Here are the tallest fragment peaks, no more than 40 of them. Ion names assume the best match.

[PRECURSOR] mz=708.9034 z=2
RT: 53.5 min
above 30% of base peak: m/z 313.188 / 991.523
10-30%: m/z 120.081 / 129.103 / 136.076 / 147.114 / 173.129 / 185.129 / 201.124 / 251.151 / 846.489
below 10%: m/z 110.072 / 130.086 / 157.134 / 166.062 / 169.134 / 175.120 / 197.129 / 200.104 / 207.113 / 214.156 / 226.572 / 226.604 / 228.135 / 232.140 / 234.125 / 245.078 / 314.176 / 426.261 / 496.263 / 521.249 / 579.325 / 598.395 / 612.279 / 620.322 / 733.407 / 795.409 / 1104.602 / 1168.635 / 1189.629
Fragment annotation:
175.120 → y1
232.140 → y2
579.325 → y5
795.409 → y7
991.523 → y9
496.263 → y9^2
1104.602 → y10
185.129 → b2
313.188 → b3
1168.635 → b11-NH3
157.134 → a2
169.134 → int(PV-CO)
197.129 → int(PV)
200.104 → int(AQ)
136.076 → imm. Y
Assignment: IAQIPVSEAYLGR (confident)
PTMs: none
Elemental formula: C64H105N17O19
Theoretical neutral mass: 1415.7773 Da
Precursor error: +10.6 ppm
Explained intensity: 54%
Source protein: ATP synthase subunit alpha, chloroplastic (atpA, P56757)
Protein's organism: Arabidopsis thaliana
Precursor neutral mass: 1415.792 Da

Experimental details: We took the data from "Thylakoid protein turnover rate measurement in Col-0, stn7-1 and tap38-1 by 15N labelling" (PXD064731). The analysed material came from Arabidopsis thaliana. Conditions of this sample: strain: Col-0; genotype: wild type; treatment: 15N metabolic labelling. The proteins underwent trypsin digestion. Which instrument and fragmentation? Orbitrap Exploris 240 and HCD.